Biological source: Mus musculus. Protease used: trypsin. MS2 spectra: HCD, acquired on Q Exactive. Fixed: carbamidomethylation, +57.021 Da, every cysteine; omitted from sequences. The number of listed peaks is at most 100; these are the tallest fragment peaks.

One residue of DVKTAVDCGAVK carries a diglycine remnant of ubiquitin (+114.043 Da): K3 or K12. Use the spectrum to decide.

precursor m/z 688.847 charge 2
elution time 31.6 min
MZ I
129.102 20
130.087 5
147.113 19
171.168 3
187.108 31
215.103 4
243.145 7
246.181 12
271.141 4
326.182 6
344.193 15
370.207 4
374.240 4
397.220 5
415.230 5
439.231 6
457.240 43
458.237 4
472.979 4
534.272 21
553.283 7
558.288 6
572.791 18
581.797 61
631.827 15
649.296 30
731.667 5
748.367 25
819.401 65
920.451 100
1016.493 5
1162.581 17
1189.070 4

K3 carries the modification: DVK(gg)TAVDCGAVK. With the modification on K3 there is a fit to b(3) at 457.240, y(8) at 819.401 and y(9) at 920.451; with it on K12 there is not.

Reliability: 99%
Ion assignments:
m/z 920.451: y(9)
m/z 819.401: y(8)
m/z 581.797: y(10)++
m/z 457.240: b(3)
m/z 187.108: a(2)
m/z 649.296: y(6)
m/z 748.367: y(7)
m/z 534.272: y(5)
m/z 129.102: y(1)-H2O
m/z 147.113: y(1)
m/z 572.791: y(10)-H2O++
m/z 1162.581: y(10)
m/z 344.193: int. K(gg)T
m/z 246.181: y(2)
m/z 558.288: b(4)
m/z 439.231: b(3)-H2O
m/z 326.182: int. K(gg)T-H2O
m/z 415.230: int. K(gg)TA
m/z 397.220: int. K(gg)TA-H2O
m/z 130.087: y(1)-NH3
m/z 215.103: b(2)
m/z 374.240: y(4)